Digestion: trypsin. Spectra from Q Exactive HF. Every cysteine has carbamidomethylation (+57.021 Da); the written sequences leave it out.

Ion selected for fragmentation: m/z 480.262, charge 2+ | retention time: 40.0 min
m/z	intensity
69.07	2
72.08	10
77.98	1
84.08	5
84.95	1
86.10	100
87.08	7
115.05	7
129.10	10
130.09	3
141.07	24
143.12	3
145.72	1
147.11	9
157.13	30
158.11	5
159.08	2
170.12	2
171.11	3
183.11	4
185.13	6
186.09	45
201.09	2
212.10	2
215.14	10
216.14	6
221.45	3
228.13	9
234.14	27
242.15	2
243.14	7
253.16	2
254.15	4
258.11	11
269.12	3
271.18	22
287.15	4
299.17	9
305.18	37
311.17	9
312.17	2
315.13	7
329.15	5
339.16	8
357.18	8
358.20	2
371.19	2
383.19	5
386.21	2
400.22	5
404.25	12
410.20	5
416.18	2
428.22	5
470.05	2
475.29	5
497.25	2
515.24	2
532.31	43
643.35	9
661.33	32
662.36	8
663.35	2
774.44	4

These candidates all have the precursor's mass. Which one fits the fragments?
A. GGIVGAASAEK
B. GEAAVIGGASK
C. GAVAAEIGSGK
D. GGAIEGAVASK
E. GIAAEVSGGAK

D, i.e. GGAIEGAVASK. Per candidate, the matched b and y ions number 3 for A, 7 for B, 3 for C, 11 for D and 3 for E.

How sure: 99%
Labelled peaks: immonium V (72.08), immonium K-NH3 (84.08), immonium L/I (86.10), b2 (115.05), y1-H2O (129.10), y1-NH3 (130.09), AS-H2O internal (141.07), AV-CO internal (143.12), y1 (147.11), AI-CO internal (157.13), AS internal (159.08), AV internal (171.11), AI internal (185.13), b3 (186.09), y2-H2O (216.14), GAV internal (228.13), y2 (234.14), a4 (271.18), b4 (299.17), y3 (305.18), GAIE internal (371.19), a5 (400.22), y4 (404.25), b5-H2O (410.20), b5 (428.22), y5 (475.29), y6 (532.31), y7-H2O (643.35), y8 (774.44)